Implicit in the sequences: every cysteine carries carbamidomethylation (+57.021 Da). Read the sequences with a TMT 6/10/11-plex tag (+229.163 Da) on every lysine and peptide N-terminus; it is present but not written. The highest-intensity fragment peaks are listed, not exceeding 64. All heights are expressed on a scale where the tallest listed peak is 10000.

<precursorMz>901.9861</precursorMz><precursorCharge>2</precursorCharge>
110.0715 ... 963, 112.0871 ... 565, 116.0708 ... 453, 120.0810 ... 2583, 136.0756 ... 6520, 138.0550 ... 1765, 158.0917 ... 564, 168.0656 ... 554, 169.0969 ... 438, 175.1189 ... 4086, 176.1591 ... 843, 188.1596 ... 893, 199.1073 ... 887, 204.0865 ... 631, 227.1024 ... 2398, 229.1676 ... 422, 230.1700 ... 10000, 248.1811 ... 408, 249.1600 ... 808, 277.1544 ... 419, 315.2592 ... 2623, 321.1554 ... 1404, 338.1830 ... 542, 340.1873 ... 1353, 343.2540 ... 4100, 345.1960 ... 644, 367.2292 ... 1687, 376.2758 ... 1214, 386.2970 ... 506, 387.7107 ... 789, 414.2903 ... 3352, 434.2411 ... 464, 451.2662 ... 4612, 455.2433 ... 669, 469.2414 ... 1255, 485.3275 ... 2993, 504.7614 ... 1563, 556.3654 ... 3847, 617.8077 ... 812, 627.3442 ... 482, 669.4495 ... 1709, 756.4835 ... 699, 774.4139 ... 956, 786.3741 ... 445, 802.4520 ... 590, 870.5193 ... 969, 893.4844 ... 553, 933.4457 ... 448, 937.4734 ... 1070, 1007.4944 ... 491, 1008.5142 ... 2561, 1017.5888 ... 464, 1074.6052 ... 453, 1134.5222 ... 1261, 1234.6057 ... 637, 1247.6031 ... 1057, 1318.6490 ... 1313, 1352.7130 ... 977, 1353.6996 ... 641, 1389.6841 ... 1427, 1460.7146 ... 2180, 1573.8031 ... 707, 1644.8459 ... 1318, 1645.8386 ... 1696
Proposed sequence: LAAAISNFGYDLYR - 0.99
Modified residues: only the fixed ones
Chemical formula: C81[13C]4H128N19[15N]O23
Monoisotopic mass: 1801.9566 Da
Precursor error: +0.6 ppm
Matched intensity: 66%
Bond coverage: 12 of 13
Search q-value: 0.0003
Protein match: Serpin family F member 1 (SERPINF1, A0A8C0PWC9)
Residues: 54-67
Species: Canis lupus
Measured neutral mass: 1801.958 Da
Peak assignments:
110.0715 ... 963 ?, 112.0871 ... 565 imm(R-NH3), 116.0708 ... 453 ?, 120.0810 ... 2583 imm(F), 136.0756 ... 6520 imm(Y), 138.0550 ... 1765 ?, 158.0917 ... 564 y1-NH3, 168.0656 ... 554 ?, 169.0969 ... 438 ?, 175.1189 ... 4086 y1, 176.1591 ... 843 ?, 188.1596 ... 893 ?, 199.1073 ... 887 ?, 204.0865 ... 631 ?, 227.1024 ... 2398 ?, 229.1676 ... 422 ?, 230.1700 ... 10000 cleaved tag, 248.1811 ... 408 ?, 249.1600 ... 808 internal LY-CO, 277.1544 ... 419 internal LY, 315.2592 ... 2623 a1, 321.1554 ... 1404 y2-NH3, 338.1830 ... 542 y2, 340.1873 ... 1353 ?, 343.2540 ... 4100 b1, 345.1960 ... 644 ?, 367.2292 ... 1687 ?, 376.2758 ... 1214 ?, 386.2970 ... 506 a2, 387.7107 ... 789 ?, 414.2903 ... 3352 b2, 434.2411 ... 464 y3-NH3, 451.2662 ... 4612 y3, 455.2433 ... 669 ?, 469.2414 ... 1255 ?, 485.3275 ... 2993 b3, 504.7614 ... 1563 ?, 556.3654 ... 3847 b4, 617.8077 ... 812 ?, 627.3442 ... 482 ?, 669.4495 ... 1709 b5, 756.4835 ... 699 b6, 774.4139 ... 956 ?, 786.3741 ... 445 y6, 802.4520 ... 590 ?, 870.5193 ... 969 b7, 893.4844 ... 553 ?, 933.4457 ... 448 y7, 937.4734 ... 1070 ?, 1007.4944 ... 491 ?, 1008.5142 ... 2561 ?, 1017.5888 ... 464 b8, 1074.6052 ... 453 b9, 1134.5222 ... 1261 y9, 1234.6057 ... 637 ?, 1247.6031 ... 1057 y10, 1318.6490 ... 1313 y11, 1352.7130 ... 977 b11, 1353.6996 ... 641 ?, 1389.6841 ... 1427 y12, 1460.7146 ... 2180 y13, 1573.8031 ... 707 ?, 1644.8459 ... 1318 ?, 1645.8386 ... 1696 ?

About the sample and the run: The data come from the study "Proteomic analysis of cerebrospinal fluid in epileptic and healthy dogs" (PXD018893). Species of origin: Canis lupus familiaris. Conditions of this sample: material: cerebrospinal fluid. Protease for the digest: trypsin. Data were collected on Q Exactive Plus.